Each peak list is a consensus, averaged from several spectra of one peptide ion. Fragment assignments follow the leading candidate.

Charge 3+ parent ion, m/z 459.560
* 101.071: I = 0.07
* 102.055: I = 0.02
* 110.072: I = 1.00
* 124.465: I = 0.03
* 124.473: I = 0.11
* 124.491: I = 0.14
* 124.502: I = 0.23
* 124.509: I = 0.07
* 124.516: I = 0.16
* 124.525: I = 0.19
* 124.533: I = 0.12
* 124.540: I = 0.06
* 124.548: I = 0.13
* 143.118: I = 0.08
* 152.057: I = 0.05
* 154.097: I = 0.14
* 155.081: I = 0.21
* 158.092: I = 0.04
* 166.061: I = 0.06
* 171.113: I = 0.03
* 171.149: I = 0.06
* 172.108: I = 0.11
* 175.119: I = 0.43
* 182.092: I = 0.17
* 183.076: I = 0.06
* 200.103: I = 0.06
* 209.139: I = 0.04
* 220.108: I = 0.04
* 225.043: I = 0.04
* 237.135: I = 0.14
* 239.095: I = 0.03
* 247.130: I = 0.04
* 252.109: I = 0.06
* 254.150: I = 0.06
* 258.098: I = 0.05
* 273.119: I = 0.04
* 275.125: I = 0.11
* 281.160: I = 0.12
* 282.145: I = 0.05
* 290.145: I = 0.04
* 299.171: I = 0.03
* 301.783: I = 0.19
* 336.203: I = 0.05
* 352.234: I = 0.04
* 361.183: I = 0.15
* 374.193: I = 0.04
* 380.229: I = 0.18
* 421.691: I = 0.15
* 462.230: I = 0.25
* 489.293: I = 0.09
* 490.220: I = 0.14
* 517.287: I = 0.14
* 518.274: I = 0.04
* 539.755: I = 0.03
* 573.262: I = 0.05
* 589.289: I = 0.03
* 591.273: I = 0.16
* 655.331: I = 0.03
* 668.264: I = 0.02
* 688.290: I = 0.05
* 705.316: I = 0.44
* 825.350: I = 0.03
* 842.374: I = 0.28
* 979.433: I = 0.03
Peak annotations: y1 175.12; y2 290.15; y3 361.18; y4 462.23; y5 591.27; y6 705.32; y7 842.37; y7^2 421.69; y8 979.43; y8^2 490.22; y9^2 539.76; y10^2 589.29; b2 200.10; b3 299.17; y1-NH3 158.09; y2-NH3 273.12; y5-H2O 573.26; y6-NH3 688.29; y7-NH3 825.35; b2-H2O 182.09; b2-NH3 183.08; b3-H2O 281.16; b3-NH3 282.15; b4-H2O 380.23; b5-H2O 517.29; b5-NH3 518.27; b6-NH3 655.33; a1 101.07; a2 172.11; internal AV-CO 143.12; internal AV 171.11; internal VH-CO 209.14; internal VH 237.14; internal HH-CO 247.13; internal HN 252.11; internal HH 275.13; internal VVH 336.20; internal VHH 374.19; Imm-E 102.06; Imm-H 110.07
Proposed peptide: QAVVHHNETADR (firm, 99%)
Elemental formula: C56H89N21O20
Theoretical neutral mass: 1375.6593 Da
Bond coverage: 10 of 11
Taxon: Escherichia coli

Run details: This sample is of Escherichia coli origin. Precursors were fragmented using HCD.